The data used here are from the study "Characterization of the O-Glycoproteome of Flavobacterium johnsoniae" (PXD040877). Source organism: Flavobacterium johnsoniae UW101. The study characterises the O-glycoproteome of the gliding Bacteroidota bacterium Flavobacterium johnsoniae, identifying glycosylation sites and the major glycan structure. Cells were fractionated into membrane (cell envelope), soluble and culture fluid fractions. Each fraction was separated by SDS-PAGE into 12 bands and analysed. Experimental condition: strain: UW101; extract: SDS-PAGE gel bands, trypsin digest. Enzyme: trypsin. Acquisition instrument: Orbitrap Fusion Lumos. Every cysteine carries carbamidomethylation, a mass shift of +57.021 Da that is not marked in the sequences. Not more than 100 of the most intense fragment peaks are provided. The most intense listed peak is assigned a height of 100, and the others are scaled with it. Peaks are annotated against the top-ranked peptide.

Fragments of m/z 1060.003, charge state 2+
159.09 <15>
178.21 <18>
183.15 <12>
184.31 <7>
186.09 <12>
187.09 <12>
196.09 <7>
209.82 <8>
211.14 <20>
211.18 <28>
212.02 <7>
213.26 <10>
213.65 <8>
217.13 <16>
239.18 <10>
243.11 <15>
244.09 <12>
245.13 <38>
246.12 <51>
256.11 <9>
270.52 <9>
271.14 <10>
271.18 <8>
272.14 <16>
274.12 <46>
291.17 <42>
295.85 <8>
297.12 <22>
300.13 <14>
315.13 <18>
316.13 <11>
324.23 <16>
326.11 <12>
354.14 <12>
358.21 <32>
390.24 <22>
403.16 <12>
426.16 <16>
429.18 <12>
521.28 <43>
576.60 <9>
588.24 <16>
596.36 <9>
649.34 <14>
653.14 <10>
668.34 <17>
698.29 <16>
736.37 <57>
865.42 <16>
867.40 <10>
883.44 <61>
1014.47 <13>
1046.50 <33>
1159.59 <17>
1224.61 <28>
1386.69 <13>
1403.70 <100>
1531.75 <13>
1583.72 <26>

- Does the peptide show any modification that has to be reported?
  No reportable modification.

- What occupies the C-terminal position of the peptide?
  K, lysine.

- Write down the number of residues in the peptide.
  Its length is 19 residues.

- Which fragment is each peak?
  291.17 = y3, 390.24 = y4, 521.28 = y5, 649.34 = y6, 736.37 = y7, 883.44 = y8, 1046.50 = y9, 1159.59 = y10, 1403.70 = y12, 1531.75 = y14, 274.12 = b2, 403.16 = b3, 588.24 = b5, 865.42 = y8-H2O, 256.11 = b2-H2O, 698.29 = b7-H2O, 246.12 = a2, 186.09 = int NA, 217.13 = int PF-CO, 243.11 = int NAG, 244.09 = int EN, 245.13 = int PF, 297.12 = int ENA-H2O, 315.13 = int ENA, 316.13 = int WE, 358.21 = int PFL, 668.34 = int PFLYF, 159.09 = immonium W

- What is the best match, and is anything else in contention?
  SWENAGAPFLYFSQMVGSK, near certain, 99%

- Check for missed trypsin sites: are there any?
  Missed sites: 0.

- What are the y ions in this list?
  y3, y4, y5, y6, y7, y8, y9, y10, y12 and y14.

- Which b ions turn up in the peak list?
  b2, b3 and b5.

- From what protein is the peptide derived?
  Chitinase ChiA (chiA, A5FB63), residues 1150 to 1168.